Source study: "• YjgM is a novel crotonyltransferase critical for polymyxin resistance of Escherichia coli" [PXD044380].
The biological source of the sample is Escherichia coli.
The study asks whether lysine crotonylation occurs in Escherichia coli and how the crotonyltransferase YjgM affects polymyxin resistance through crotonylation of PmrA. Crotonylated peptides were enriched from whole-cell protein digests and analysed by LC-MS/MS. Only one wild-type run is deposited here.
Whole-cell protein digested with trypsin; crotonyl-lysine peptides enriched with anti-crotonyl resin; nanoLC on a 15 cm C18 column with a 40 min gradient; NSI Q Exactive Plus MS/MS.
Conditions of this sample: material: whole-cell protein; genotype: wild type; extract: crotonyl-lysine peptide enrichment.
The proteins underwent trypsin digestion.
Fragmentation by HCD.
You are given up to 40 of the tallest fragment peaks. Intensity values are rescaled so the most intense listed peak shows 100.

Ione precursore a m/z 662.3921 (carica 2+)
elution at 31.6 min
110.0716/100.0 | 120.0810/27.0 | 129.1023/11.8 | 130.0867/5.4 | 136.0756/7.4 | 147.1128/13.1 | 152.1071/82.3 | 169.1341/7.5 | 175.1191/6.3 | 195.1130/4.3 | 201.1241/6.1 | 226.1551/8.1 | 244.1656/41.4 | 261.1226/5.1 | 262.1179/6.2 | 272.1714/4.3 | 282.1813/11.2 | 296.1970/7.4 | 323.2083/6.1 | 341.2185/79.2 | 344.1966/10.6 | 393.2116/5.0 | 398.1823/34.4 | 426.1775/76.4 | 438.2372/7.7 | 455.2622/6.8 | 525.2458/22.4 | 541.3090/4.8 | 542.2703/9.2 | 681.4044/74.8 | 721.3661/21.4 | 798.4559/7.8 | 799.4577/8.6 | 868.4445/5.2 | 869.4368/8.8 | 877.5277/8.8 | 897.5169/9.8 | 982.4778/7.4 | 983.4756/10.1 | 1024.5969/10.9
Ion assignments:
mz,ion
175.12,y1
272.17,y2
681.40,y6
877.53,y7
1024.60,y8
201.12,b2
282.18,b3-H2O
120.08,F immonium
Plausible peptides:
1. LSVFK(+68.03)PIAQPR	confident, 99%
Calculated mass: 1322.7711 Da
Precursor mass error: -1.1 ppm
Intensity explained: 19%
Bond coverage: 6 of 10
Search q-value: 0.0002
Organism: Escherichia coli
Residues whose order the peaks leave open: L1-S2, P6-Q9